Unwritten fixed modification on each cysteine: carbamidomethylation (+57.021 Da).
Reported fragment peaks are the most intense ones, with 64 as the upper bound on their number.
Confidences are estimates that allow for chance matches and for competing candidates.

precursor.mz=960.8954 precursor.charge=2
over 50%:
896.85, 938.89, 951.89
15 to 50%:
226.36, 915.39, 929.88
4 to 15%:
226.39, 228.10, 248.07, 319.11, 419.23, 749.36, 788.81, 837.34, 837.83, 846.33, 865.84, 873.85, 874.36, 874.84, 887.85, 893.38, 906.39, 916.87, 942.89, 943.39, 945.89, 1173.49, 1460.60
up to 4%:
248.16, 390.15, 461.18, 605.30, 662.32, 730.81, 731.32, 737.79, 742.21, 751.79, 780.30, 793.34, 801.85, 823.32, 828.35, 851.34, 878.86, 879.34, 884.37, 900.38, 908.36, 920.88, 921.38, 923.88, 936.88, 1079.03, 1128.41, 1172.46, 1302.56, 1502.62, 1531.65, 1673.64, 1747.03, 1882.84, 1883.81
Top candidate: no reliable match
Measured neutral mass: 1919.776 Da

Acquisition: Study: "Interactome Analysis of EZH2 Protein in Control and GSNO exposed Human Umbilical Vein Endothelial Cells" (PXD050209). The sample originates from Homo sapiens. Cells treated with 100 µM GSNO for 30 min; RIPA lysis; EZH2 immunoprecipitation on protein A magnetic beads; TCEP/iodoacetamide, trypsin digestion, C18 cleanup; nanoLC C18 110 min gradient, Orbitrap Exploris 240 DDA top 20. The sample: strain: HUVEC; material: endothelial cell lysate; extract: EZH2 immunoprecipitate. The digesting enzyme was trypsin. The peptide ions were fragmented by HCD; the mass spectrometer was Orbitrap Exploris 240.